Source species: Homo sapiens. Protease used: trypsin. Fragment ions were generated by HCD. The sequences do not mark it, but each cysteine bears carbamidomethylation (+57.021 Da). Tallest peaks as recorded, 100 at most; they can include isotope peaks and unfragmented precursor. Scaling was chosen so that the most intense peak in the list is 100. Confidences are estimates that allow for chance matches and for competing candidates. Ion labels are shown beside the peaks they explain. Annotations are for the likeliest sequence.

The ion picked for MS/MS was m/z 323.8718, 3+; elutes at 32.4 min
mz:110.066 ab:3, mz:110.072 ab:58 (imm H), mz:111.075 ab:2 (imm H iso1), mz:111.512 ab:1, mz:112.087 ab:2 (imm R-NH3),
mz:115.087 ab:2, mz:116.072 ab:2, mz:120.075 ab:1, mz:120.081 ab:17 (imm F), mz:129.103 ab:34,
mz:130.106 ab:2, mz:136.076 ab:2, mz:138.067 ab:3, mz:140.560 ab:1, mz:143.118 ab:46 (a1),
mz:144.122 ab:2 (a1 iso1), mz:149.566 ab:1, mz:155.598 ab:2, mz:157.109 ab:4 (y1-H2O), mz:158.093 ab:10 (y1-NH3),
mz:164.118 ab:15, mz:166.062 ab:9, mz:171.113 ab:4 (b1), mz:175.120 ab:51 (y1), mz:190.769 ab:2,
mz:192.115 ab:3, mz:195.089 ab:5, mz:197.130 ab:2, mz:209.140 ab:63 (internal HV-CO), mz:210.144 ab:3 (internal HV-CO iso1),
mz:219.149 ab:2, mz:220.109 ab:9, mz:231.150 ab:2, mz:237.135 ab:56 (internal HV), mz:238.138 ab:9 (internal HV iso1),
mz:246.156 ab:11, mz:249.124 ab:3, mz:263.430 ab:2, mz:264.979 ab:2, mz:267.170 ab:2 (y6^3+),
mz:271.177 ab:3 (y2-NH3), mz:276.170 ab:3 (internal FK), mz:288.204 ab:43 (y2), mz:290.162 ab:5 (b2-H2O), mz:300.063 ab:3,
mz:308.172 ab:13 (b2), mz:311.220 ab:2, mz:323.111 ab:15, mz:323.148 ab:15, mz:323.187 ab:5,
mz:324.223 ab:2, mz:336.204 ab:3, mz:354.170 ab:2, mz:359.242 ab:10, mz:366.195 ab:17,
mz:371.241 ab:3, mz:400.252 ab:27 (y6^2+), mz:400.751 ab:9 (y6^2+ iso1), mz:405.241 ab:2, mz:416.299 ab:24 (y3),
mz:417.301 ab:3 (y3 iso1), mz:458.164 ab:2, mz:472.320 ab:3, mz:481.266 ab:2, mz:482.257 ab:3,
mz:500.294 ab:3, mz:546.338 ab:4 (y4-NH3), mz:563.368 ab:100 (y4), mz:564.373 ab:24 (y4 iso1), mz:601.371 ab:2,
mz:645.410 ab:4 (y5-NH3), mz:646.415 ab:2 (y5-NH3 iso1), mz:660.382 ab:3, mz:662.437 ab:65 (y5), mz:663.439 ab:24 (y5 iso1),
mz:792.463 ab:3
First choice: (+42.01)-KHVFKLR
Estimated probability: 0.99
Modifications: acetylation on the N-terminus
Calculated mass: 968.5920 Da
Explained intensity: 75%
Organism: Homo sapiens
Precursor neutral mass: 968.594 Da
Order not shown by the fragments: none